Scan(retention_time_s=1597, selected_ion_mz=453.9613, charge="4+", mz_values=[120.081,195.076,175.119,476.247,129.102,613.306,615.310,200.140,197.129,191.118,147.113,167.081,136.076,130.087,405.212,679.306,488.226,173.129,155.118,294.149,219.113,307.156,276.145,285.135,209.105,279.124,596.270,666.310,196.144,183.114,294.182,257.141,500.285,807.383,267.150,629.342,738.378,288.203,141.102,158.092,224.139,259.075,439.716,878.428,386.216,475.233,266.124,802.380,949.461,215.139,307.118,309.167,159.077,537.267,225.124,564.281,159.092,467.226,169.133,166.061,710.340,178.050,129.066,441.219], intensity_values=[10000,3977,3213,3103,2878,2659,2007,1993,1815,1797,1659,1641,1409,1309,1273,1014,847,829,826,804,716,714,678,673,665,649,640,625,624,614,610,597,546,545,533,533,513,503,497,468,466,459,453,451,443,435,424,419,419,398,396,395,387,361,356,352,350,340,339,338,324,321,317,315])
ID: EM(ox)GVHFFAAGHHATER
ID confidence: 90%
Lower-ranked matches: none in contention
Elemental formula: C79H113N25O23S
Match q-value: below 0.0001
Source protein: GTP cyclohydrolase 1 type 2 homolog (PMI0556, B4ESP6)
Protein positions: 205-220
Taxon: Proteus mirabilis
Measured neutral mass: 1811.816 Da
Ion assignments:
175.119  y1 +R
405.212  y3 +TE
476.247  y4 +A
613.306  y5 +H
307.156  y5 2+
807.383  y7 +GH
878.428  y8 +A
439.716  y8 2+
949.461  y9 +A
475.233  y9 2+
158.092  y1-NH3
259.075  b2-H2O
266.124  int. AGH
120.081  imm(F)

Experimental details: The study covers Candida albicans and Proteus mirabilis HI4320. Conditions of this sample: strain: HI4320; medium: KBM cell culture medium; treatment: none (unconditioned medium); time: 5 h. Cleavage enzyme: trypsin. The measurements were made on Q Exactive HF.